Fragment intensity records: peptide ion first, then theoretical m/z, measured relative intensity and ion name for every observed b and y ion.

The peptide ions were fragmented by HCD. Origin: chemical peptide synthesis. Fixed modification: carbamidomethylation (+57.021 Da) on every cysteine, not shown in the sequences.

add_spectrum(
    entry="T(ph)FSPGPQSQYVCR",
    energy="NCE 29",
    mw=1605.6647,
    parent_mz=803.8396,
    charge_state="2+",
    msms=[
    (596.28, 1.00, "y10++"),
    (597.28, 0.26, "y4"),
    (1191.56, 0.19, "y10"),
    (519.25, 0.15, "y8++"),
    (1094.50, 0.14, "y9"),
    (639.80, 0.12, "y11++"),
    (812.37, 0.09, "y6"),
    (1037.48, 0.09, "y8"),
    (335.15, 0.07, "y2"),
    (329.09, 0.05, "b2"),
    (434.22, 0.05, "y3"),
    (547.76, 0.05, "y9++"),
    (725.34, 0.05, "y5"),
    (175.12, 0.04, "y1"),
    (416.12, 0.02, "b3"),
    (940.43, 0.02, "y7"),
    (1278.59, 0.02, "y11")
]
)

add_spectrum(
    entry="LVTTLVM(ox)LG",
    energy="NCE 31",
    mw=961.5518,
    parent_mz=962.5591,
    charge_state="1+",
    msms=[
    (415.26, 1.00, "b4"),
    (528.34, 0.82, "b5"),
    (336.16, 0.63, "y3"),
    (314.21, 0.45, "b3"),
    (213.16, 0.41, "b2"),
    (627.41, 0.32, "b6"),
    (435.23, 0.29, "y4"),
    (774.44, 0.27, "b7")
]
)

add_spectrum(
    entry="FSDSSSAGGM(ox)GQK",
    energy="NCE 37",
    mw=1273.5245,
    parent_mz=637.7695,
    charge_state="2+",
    msms=[
    (593.27, 1.00, "y6"),
    (751.34, 0.76, "y8"),
    (235.11, 0.73, "b2"),
    (664.31, 0.63, "y7"),
    (838.37, 0.54, "y9"),
    (332.19, 0.53, "y3"),
    (925.40, 0.41, "y10"),
    (350.13, 0.37, "b3"),
    (1040.43, 0.34, "y11"),
    (536.25, 0.29, "y5"),
    (1127.46, 0.22, "y12"),
    (147.11, 0.19, "y1"),
    (479.23, 0.17, "y4"),
    (275.17, 0.12, "y2"),
    (437.17, 0.08, "b4")
]
)

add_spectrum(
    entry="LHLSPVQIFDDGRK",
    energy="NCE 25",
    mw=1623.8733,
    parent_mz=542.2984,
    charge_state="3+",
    msms=[
    (687.87, 1.00, "y12++"),
    (251.15, 0.54, "b2"),
    (737.36, 0.53, "y6"),
    (775.45, 0.43, "b7"),
    (590.29, 0.40, "y5"),
    (631.33, 0.37, "y11++"),
    (388.23, 0.32, "b7++"),
    (587.81, 0.27, "y10++"),
    (647.39, 0.24, "b6"),
    (850.44, 0.24, "y7"),
    (369.18, 0.20, "y6++"),
    (475.26, 0.19, "y4"),
    (364.23, 0.16, "b3"),
    (888.53, 0.16, "b8"),
    (425.72, 0.13, "y7++"),
    (444.77, 0.13, "b8++"),
    (238.13, 0.11, "y4++"),
    (360.24, 0.08, "y3"),
    (451.27, 0.08, "b4"),
    (489.75, 0.08, "y8++"),
    (548.32, 0.08, "b5"),
    (324.20, 0.07, "b6++"),
    (274.66, 0.05, "b5++"),
    (978.50, 0.05, "y8"),
    (295.65, 0.04, "y5++"),
    (180.62, 0.03, "y3++"),
    (147.11, 0.02, "y1"),
    (518.30, 0.02, "b9++"),
    (539.29, 0.02, "y9++"),
    (756.40, 0.02, "y13++"),
    (1150.63, 0.02, "b10")
]
)

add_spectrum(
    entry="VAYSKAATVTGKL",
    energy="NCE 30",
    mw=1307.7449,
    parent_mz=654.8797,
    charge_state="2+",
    msms=[
    (569.83, 1.00, "y11++"),
    (605.35, 0.53, "y12++"),
    (760.46, 0.47, "y8"),
    (171.11, 0.44, "b2"),
    (975.58, 0.44, "y10"),
    (317.22, 0.41, "y3"),
    (418.27, 0.32, "y4"),
    (689.42, 0.29, "y7"),
    (260.20, 0.27, "y2"),
    (888.55, 0.25, "y9"),
    (618.38, 0.23, "y6"),
    (792.43, 0.23, "b8"),
    (891.49, 0.23, "b9"),
    (620.34, 0.22, "b6"),
    (1138.65, 0.21, "y11"),
    (992.54, 0.20, "b10"),
    (488.30, 0.18, "y10++"),
    (589.33, 0.18, "b12++"),
    (691.38, 0.17, "b7"),
    (334.18, 0.15, "b3"),
    (421.21, 0.15, "b4"),
    (1049.56, 0.14, "b11"),
    (517.33, 0.11, "y5"),
    (444.78, 0.08, "y9++"),
    (549.30, 0.06, "b5")
]
)

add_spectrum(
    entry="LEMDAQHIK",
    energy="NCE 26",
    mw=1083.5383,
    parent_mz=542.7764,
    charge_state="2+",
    msms=[
    (842.42, 1.00, "y7"),
    (243.13, 0.65, "b2"),
    (711.38, 0.28, "y6"),
    (421.71, 0.26, "y7++"),
    (971.46, 0.19, "y8"),
    (596.35, 0.17, "y5"),
    (486.23, 0.14, "y8++"),
    (147.11, 0.07, "y1"),
    (825.36, 0.07, "b7"),
    (260.20, 0.06, "y2"),
    (397.26, 0.06, "y3"),
    (938.44, 0.05, "b8"),
    (489.20, 0.04, "b4"),
    (525.31, 0.03, "y4"),
    (374.17, 0.02, "b3"),
    (688.30, 0.01, "b6")
]
)

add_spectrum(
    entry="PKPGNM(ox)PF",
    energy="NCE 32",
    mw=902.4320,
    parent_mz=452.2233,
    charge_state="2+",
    msms=[
    (263.14, 1.00, "y2"),
    (226.15, 0.46, "b2"),
    (678.29, 0.40, "y6"),
    (641.31, 0.21, "b6"),
    (321.16, 0.08, "b6++"),
    (806.39, 0.06, "y7"),
    (166.09, 0.04, "y1"),
    (410.17, 0.04, "y3"),
    (494.27, 0.04, "b5"),
    (369.68, 0.03, "b7++")
]
)

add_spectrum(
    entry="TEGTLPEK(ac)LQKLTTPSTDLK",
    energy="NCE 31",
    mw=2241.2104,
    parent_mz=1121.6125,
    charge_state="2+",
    msms=[
    (870.99, 1.00, "y15++"),
    (660.36, 0.93, "y6"),
    (1740.97, 0.47, "y15"),
    (1103.63, 0.30, "y10"),
    (260.20, 0.29, "y2"),
    (389.17, 0.29, "b4"),
    (862.45, 0.29, "y8"),
    (975.54, 0.28, "y9"),
    (761.40, 0.24, "y7"),
    (231.10, 0.23, "b2"),
    (1231.69, 0.19, "y11"),
    (1344.77, 0.19, "y12"),
    (927.53, 0.16, "y16++"),
    (288.12, 0.15, "b3"),
    (1006.57, 0.14, "y18++"),
    (1582.87, 0.13, "b14"),
    (1481.82, 0.12, "b13"),
    (147.11, 0.11, "y1"),
    (502.25, 0.11, "b5"),
    (476.27, 0.10, "y4"),
    (741.41, 0.10, "b13++"),
    (1380.77, 0.10, "b12"),
    (1514.88, 0.10, "y13"),
    (375.22, 0.08, "y3"),
    (1643.92, 0.06, "y14"),
    (757.94, 0.05, "y13++")
]
)